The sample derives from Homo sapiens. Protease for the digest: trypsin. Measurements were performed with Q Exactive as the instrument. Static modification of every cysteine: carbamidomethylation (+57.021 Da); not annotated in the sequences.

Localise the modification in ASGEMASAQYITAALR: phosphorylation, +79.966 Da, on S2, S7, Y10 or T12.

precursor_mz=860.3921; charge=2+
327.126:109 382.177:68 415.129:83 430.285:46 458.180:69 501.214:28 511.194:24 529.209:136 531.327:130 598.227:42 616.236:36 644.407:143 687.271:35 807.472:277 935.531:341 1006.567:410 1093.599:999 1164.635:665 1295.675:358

The site that agrees with y10 at 1093.599, y11 at 1164.635 and y12 at 1295.675 is S2 and not S7. The evidence from y9 at 1006.567, y10 at 1093.599 and y11 at 1164.635 fits S2 and not Y10. On the basis of y9 at 1006.567, y10 at 1093.599 and y11 at 1164.635, the site that fits is S2, not T12. The modification is located at S2, i.e. AS[+79.9663]GEMASAQYITAALR.

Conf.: 99%
Peaks accounted for: b4-98 (327.126), b6-98 (529.209), y5 (531.327), b7-98 (616.236), y6 (644.407), b8-98 (687.271), y7 (807.472), y8 (935.531), y9 (1006.567), y10 (1093.599), y11 (1164.635), y12 (1295.675)